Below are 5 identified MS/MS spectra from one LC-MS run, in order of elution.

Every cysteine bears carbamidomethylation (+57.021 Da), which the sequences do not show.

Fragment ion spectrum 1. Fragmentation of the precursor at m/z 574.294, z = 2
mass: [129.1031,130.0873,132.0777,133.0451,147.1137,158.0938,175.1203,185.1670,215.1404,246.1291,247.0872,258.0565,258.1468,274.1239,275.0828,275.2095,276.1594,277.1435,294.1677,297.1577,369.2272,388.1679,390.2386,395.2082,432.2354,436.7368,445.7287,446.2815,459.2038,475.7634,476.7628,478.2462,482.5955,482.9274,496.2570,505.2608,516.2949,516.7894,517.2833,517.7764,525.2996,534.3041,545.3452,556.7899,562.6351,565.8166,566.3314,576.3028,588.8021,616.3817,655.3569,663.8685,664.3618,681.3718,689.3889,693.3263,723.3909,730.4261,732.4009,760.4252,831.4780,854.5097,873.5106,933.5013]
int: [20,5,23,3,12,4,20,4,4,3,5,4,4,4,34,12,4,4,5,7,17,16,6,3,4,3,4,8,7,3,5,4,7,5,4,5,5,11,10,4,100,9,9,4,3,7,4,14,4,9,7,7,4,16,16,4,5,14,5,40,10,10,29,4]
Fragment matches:
147.11,y1
275.21,y2
390.24,y3
505.26,y4
576.30,y5
689.39,y6
760.43,y7
873.51,y8
275.08,b2
388.17,b3
459.20,b4
129.10,y1-H2O
130.09,y1-NH3
258.06,b2-NH3
247.09,a2
133.05,Imm-C(cam)
Top hit: NCLALADDKK
Conf.: 0.99
Other possibilities: none close
Matched intensity: 35%
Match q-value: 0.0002
Probable co-eluting peptide: ASVHTLSGHTNAVATVR (3+, m/z 574.31): y1 175.12, b3 258.15, b4 395.21, b5 496.26, y5 545.35, y6 616.38, y7 730.43, y8 831.48

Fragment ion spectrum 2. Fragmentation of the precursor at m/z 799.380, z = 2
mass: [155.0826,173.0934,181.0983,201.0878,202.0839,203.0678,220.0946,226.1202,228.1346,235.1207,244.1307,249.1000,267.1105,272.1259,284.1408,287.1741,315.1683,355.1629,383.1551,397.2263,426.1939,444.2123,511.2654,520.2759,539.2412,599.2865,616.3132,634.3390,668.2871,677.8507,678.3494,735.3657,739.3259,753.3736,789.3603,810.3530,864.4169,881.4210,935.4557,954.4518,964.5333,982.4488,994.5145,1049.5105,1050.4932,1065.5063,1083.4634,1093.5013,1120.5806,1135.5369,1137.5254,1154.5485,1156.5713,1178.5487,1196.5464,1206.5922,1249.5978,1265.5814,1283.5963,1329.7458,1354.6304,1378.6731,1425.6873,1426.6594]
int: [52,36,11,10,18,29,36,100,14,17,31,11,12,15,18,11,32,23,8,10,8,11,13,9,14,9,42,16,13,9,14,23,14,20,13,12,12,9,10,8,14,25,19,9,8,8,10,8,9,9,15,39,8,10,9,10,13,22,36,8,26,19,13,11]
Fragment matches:
220.09,y2
616.31,y5
753.37,y6
982.45,b9
1265.58,b11
1378.67,b12
202.08,y2-H2O
203.07,y2-NH3
315.17,y3-H2O
599.29,y5-NH3
735.37,y6-H2O
397.23,internal PWL
511.27,internal PWLN
Top hit: ASAGECLRHPWLNS
Conf.: 0.90
Other possibilities: none close
Matched intensity: 26%
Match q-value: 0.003

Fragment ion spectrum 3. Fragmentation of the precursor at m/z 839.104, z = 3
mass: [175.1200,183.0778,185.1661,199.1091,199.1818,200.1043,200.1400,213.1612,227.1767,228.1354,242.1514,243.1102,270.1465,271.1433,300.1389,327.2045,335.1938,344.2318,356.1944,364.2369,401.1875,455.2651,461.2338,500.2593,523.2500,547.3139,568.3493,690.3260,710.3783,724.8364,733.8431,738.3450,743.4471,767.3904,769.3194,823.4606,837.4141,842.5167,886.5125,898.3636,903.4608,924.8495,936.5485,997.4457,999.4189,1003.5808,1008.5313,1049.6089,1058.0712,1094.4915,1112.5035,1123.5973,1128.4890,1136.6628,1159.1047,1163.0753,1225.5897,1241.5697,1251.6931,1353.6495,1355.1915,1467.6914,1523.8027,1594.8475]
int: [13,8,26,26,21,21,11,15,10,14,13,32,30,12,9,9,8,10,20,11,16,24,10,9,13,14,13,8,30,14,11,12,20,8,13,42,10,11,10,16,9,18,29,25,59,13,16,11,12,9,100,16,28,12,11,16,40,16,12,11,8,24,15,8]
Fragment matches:
175.12,y1
738.35,y6
837.41,y7
997.45,y8
1128.49,y9
1241.57,y10
227.18,b2
364.24,b3
199.18,a2
Top hit: IIHTDIKPENILMCVDDAYVR
Conf.: 0.90
Other possibilities: none close
Matched intensity: 13%
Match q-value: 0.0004

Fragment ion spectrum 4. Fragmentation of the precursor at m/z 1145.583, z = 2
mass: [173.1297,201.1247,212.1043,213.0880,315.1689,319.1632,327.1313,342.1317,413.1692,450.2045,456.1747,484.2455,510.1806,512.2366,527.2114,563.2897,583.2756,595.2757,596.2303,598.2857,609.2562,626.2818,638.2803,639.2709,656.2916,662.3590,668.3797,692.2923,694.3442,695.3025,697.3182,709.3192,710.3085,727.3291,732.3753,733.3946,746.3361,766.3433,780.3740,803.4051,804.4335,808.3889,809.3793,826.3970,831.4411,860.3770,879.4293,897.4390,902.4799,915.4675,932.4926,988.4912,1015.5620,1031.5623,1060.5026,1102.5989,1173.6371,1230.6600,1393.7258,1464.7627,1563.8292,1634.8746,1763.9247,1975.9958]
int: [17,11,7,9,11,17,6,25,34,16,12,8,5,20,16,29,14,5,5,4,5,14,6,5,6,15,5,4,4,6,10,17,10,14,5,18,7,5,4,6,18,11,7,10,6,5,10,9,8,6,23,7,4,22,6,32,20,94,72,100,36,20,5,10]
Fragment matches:
319.16,y3
450.20,y4
563.29,y5
662.36,y6
733.39,y7
804.43,y8
932.49,y9
1031.56,y10
1102.60,y11
1173.64,y12
1230.66,y13
1393.73,y14
1464.76,y15
1563.83,y16
1634.87,y17
1763.92,y18
1976.00,y20
988.49,y20(2+)
201.12,b2
315.17,b3
656.29,b6
727.33,b7
826.40,b8
897.44,b9
1060.50,b10
915.47,y9-NH3
638.28,b6-H2O
639.27,b6-NH3
709.32,b7-H2O
710.31,b7-NH3
808.39,b8-H2O
809.38,b8-NH3
879.43,b9-H2O
173.13,a2
212.10,internal NP
213.09,internal PD
327.13,internal NPD
342.13,internal PDE
413.17,internal PDEA
456.17,internal NPDE
512.24,internal PDEAV
583.28,internal PDEAVA
Top hit: SINPDEAVAYGAAVQAAVLMGDK
Conf.: 0.99
Other possibilities: none close
Matched intensity: 86%
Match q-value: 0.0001

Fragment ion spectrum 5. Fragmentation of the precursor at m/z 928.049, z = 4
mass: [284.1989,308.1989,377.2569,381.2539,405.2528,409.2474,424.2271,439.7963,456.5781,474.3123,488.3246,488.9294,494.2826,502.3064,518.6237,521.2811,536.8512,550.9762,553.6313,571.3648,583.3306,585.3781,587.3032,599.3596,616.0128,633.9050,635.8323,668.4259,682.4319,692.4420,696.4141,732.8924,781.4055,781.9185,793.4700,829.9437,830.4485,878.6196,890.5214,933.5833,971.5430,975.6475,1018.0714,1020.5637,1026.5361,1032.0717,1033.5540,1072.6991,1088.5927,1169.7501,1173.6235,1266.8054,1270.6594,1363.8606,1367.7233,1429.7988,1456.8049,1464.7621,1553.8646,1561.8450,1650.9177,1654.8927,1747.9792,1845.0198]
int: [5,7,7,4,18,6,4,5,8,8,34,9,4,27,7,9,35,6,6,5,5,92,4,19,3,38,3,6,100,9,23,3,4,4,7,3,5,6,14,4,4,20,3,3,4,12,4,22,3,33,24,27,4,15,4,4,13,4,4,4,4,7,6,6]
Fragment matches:
439.80,y8(2+)
975.65,y9
488.32,y9(2+)
1072.70,y10
536.85,y10(2+)
1169.75,y11
585.38,y11(2+)
1266.81,y12
633.91,y12(2+)
1363.86,y13
682.43,y13(2+)
284.20,b3
381.25,b4
692.44,b7
1456.80,b14
1553.86,b15
1650.92,b16
1747.98,b17
1845.02,b18
971.54,b19(2+)
308.20,internal LPP
405.25,internal PPPL
409.25,internal LPPT
502.31,internal PPPPL
583.33,internal PPPPPP
599.36,internal PPPPPL
Top hit: AVLPPTLPQPASHFPPPPPPPPLPPPPPPLAPVLLR
Conf.: 0.90
Other possibilities: none close
Matched intensity: 70%
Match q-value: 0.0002

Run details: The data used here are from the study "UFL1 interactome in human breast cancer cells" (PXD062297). Organism of origin: Homo sapiens. Anti-Flag magnetic bead immunoprecipitation from NETN lysates, SDS-PAGE, Coomassie-stained lanes excised, in-gel trypsin digestion, peptides in 0.5% formic acid; nanoLC (EASY-nLC 1000) on Q Exactive Plus. The sample: strain: MDA-MB-231; material: cells; genotype: stable expression of Flag-UFL1; treatment: MG132; anti-Flag pull-down of Flag-UFL1; time: 6 h MG132; extract: anti-Flag immunoprecipitate, in-gel tryptic digest. Protease: trypsin. The spectra were recorded with HCD fragmentation.